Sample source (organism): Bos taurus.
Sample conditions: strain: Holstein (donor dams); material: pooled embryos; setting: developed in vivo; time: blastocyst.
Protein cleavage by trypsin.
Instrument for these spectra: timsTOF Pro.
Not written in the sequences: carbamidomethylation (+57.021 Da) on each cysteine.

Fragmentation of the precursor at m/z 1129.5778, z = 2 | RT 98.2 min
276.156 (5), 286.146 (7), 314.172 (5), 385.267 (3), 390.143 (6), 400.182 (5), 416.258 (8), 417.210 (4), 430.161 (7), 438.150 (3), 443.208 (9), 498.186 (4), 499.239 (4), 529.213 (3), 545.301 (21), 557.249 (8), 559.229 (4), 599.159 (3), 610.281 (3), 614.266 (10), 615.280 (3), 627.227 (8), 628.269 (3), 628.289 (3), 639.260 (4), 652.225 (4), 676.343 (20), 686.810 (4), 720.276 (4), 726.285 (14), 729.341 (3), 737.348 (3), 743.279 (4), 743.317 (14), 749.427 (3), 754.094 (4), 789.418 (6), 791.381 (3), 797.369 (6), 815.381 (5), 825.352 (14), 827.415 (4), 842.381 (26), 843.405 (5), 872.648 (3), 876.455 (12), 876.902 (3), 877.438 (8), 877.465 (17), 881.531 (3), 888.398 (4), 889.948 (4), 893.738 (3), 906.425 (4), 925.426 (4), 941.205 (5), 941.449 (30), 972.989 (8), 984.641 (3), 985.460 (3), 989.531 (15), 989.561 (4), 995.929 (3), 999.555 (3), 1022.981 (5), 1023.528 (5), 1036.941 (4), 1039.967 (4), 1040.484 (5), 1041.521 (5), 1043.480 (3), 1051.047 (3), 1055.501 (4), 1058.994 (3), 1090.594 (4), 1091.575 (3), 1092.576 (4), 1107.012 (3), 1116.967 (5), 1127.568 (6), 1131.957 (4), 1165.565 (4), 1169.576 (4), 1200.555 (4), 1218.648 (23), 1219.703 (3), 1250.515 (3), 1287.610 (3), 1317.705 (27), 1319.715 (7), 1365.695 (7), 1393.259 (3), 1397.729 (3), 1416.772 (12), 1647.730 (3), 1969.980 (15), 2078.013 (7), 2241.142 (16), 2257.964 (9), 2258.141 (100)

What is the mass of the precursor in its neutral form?
2257.141 Da. Working: subtract the proton mass 1.00728 from the m/z, then multiply by 2.

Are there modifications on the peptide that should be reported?
No, there is none to report.

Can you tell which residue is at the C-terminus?
R = arginine.

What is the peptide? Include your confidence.
DVVENGEVVVQTLSLMEQLR
Match probability: 99%

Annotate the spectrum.
2258.141	p
941.449	b9
1317.705	y11
842.381	b8
1218.648	y10
545.301	y4
676.343	y5
989.531	y8
825.352	b8-NH3
726.285	b7-NH3
743.317	b7
876.455	y7
1416.772	y12
614.266	b6
443.208	b4
557.249	b5
416.258	y3
972.989	y17++
1365.695	b13-NH3
789.418	y6
314.172	b3
400.182	internal-VENG
1090.594	y9
749.427	y13-H2O++